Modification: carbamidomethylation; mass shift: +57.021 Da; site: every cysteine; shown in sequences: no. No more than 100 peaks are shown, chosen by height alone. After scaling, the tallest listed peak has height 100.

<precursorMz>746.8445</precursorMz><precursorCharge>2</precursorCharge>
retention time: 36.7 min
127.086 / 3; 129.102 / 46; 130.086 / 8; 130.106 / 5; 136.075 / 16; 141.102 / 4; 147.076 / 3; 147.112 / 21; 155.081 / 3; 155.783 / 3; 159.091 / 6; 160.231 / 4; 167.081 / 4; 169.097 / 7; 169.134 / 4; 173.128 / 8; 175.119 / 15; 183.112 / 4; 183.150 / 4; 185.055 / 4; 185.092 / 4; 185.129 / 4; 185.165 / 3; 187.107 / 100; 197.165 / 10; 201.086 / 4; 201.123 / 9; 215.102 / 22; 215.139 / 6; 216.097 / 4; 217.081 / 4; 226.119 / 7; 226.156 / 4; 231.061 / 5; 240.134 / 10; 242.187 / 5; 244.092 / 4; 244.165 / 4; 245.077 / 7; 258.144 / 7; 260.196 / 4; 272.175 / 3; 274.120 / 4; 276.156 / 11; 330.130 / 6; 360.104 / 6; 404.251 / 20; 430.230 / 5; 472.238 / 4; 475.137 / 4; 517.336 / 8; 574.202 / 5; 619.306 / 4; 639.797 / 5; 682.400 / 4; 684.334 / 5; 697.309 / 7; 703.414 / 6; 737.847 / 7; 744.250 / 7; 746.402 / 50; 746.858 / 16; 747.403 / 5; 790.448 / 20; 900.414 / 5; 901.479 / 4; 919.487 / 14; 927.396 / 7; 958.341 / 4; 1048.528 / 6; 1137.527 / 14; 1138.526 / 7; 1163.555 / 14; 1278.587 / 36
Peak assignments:
- y1 +K, 147.112
- y2 +E, 276.156
- y3 +K, 404.251
- y4 +I, 517.336
- y5 +W, 703.414
- y6 +S, 790.448
- y7 +E, 919.487
- y8 +E, 1048.528
- y9 +D, 1163.555
- y10 +D, 1278.587
- y10^2, 639.797
- b2 +DV, 215.102
- b3 +D, 330.130
- b5 +DE, 574.202
- y1-H2O, 129.102
- y1-NH3, 130.086
- y2-H2O, 258.144
- y7-H2O, 901.479
- b8-H2O, 958.341
- a2, 187.107
- precursor-H2O^2, 737.847
- internal ES, 217.081
- internal DD, 231.061
- internal IK, 242.187
- internal DE, 245.077
- internal SW, 274.120
- internal DDE, 360.104
- imm. W, 159.091
- y1-H2O isotope, 130.106
Likeliest peptide: DVDDEESWIKEK, probability 0.99
PTMs: none
Calculated mass: 1491.6729 Da
Precursor error: +1.0 ppm
Share of listed intensity explained: 57%
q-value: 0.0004
Stretches of unproven order: D1-V2

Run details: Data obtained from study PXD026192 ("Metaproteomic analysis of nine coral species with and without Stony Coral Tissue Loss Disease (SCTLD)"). Recorded for this sample: organism: Dichocoenia stokesii; material: coral nubbin (tissue with skeleton). The proteins were cleaved with trypsin. Data were collected on Orbitrap Fusion Lumos.